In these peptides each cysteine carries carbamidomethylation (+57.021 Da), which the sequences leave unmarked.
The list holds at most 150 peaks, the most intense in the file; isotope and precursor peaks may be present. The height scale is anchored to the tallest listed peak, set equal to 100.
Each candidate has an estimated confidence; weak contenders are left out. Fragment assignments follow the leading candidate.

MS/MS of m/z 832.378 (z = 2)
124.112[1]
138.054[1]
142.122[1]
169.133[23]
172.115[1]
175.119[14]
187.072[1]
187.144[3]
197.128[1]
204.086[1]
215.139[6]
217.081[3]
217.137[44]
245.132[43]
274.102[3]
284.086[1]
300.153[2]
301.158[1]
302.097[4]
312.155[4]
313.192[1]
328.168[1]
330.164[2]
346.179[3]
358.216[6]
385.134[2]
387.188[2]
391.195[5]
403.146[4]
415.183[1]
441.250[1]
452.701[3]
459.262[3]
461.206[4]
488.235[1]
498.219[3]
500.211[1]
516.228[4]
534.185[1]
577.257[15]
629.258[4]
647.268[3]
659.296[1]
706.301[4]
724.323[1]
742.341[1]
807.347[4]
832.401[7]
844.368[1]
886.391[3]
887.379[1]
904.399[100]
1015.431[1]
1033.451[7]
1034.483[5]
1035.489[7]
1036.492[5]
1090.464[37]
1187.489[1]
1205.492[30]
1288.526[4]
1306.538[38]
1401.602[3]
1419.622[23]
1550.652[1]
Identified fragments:
175.119: y1 +R
391.195: y3 +TD
577.257: y5 +GE
706.301: y6 +E
807.347: y7 +T
904.399: y8 +P
452.701: y8^2
1033.451: y9 +E
1090.464: y10 +G
1205.492: y11 +D
1306.538: y12 +T
1419.622: y13 +L
1550.652: y14 +M
245.132: b2 +IM
358.216: b3 +L
459.262: b4 +T
886.391: y8-18
887.379: y8-17
1015.431: y9-18
1187.489: y11-18
1288.526: y12-18
1401.602: y13-18
441.250: b4-18
742.341: b7-18
217.137: a2
187.072: internal-GE
187.144: internal-LT-28
197.128: internal-LT-18
215.139: internal-LT
217.081: internal-TD
274.102: internal-TDG
284.086: internal-DGE-18
302.097: internal-DGE
312.155: internal-LTD-18
328.168: internal-MLT-18
330.164: internal-LTD
346.179: internal-MLT
387.188: internal-LTDG
403.146: internal-TDGE
461.206: internal-MLTD
Interpretation: IMLTDGEPTEGETDR
Probability: 0.99
Elemental formula: C67H110N18O29S
Monoisotopic mass: 1662.7407 Da
Matched intensity: 85%
Precursor neutral mass: 1662.741 Da
Cleavage: one end was not made by the enzyme
Stretches of unproven order: G11-E12, T13-D14

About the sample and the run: The digesting enzyme was trypsin. Run on Q Exactive Plus.